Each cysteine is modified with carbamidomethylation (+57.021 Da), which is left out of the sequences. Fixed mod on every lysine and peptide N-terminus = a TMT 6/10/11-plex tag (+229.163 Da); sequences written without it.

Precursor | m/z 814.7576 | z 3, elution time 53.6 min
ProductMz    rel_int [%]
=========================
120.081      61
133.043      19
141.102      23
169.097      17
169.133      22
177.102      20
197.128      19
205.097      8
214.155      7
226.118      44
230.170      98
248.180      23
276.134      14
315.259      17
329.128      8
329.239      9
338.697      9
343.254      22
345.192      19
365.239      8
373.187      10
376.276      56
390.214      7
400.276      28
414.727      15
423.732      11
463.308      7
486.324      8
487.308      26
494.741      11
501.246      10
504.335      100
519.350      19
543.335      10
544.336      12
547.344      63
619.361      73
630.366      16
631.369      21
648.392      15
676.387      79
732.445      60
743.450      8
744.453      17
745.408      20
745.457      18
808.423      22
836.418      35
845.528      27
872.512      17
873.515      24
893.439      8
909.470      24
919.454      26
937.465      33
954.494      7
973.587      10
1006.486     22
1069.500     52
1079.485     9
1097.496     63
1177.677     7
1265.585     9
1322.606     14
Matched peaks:
imm(F): 120.081
imm(C(cam)): 133.043
int. PA-CO: 141.102
int. PA: 169.097
int. GF-CO: 177.102
int. GF: 205.097
int. PAG: 226.118
cleaved tag: 230.170
int. FQ: 276.134
a1: 315.259
int. CPA: 329.128
b1: 343.254
int. PAGF: 373.187
y1: 376.276
b2: 400.276
y2-H2O: 486.324
y2-NH3: 487.308
int. PAGFQ: 501.246
y2: 504.335
a3: 519.350
b3: 547.344
y3: 619.361
a4: 648.392
b4: 676.387
y4: 732.445
a5: 808.423
b5: 836.418
y5: 845.528
a6: 909.470
b6-H2O: 919.454
b6: 937.465
y6: 973.587
a7: 1069.500
b7-H2O: 1079.485
b7: 1097.496
y8: 1177.677
b9: 1265.585
b10: 1322.606
Proposed peptide: IGFECTCPAGFQLLDQK (0.99)
Molecular formula: C103[13C]8H174N24[15N]2O31S2; Theoretical neutral mass: 2441.2489 Da; Explained intensity: 77%; Backbone bonds with an ion: 15 of 16; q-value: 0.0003; From protein: Low-density lipoprotein receptor-related protein 8 (Lrp8, A6JYS8); Protein positions: 392-408; Neutral mass: 2441.251 Da; Residues whose order the peaks leave open: P8-A9

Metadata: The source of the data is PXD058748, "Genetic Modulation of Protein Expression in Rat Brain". Source organism: Rattus norvegicus. Sample details: material: whole brain. enzyme=trypsin. MS2 spectra: HCD, acquired on Orbitrap Fusion.